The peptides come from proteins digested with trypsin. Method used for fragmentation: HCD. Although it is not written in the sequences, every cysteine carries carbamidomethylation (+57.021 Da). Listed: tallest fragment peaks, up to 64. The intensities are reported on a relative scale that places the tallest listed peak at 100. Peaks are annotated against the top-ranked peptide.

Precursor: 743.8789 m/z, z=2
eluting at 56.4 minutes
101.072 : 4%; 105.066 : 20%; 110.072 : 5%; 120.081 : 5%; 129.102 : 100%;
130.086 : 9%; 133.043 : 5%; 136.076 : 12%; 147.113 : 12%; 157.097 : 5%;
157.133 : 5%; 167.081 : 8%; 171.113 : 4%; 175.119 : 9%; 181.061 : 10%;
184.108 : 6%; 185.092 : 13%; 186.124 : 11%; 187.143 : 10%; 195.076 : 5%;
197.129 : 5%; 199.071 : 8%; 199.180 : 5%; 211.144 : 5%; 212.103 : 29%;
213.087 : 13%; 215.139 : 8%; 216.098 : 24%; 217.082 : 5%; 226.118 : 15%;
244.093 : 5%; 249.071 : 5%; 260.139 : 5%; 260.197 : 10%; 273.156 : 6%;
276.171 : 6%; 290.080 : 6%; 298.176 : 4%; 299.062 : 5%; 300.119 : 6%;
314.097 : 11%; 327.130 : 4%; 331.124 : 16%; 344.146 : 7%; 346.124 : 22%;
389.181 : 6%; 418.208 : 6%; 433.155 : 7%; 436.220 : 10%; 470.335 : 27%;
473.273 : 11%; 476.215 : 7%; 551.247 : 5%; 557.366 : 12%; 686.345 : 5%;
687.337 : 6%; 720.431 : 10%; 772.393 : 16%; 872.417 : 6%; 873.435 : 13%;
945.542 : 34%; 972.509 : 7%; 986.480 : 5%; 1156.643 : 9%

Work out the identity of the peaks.
147.113: y1, 260.197: y2, 470.335: y4, 557.366: y5, 720.431: y6, 945.542: y8, 473.273: y8 2+, 1156.643: y10, 216.098: b2, 331.124: b3, 129.102: y1-H2O, 130.086: y1-NH3, 199.071: b2-NH3, 314.097: b3-NH3, 298.176: int SPI, 327.130: int DPN, 389.181: int PQY, 476.215: int PQYS, 101.072: imm. Q, 136.076: imm. Y

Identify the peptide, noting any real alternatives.
SQDPNPQYSPIIK
Conf.: 99%